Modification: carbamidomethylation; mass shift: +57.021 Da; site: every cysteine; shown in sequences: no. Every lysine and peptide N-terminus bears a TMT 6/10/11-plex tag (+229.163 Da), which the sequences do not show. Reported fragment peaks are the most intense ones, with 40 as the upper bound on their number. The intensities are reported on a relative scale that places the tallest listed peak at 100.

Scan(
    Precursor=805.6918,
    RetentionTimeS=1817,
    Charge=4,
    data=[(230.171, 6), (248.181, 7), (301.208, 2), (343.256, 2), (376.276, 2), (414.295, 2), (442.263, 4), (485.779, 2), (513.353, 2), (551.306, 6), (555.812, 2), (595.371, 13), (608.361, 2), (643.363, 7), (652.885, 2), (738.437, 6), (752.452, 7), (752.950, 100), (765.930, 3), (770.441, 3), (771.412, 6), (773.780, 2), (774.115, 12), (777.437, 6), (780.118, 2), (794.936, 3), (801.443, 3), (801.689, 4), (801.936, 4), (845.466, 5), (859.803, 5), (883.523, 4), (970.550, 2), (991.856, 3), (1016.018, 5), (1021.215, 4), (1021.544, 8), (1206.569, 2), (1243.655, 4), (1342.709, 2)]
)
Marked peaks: no assignments
Match: no reliable match
Measured neutral mass: 3218.738 Da

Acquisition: Biological source: Rattus norvegicus. The sample: material: adenohypophysis; multiplexed conditions: negative control and GnRH (gonadorelin) treated. Proteolysis was carried out with trypsin. Instrument used: Q Exactive HF. Fragmentation used: HCD.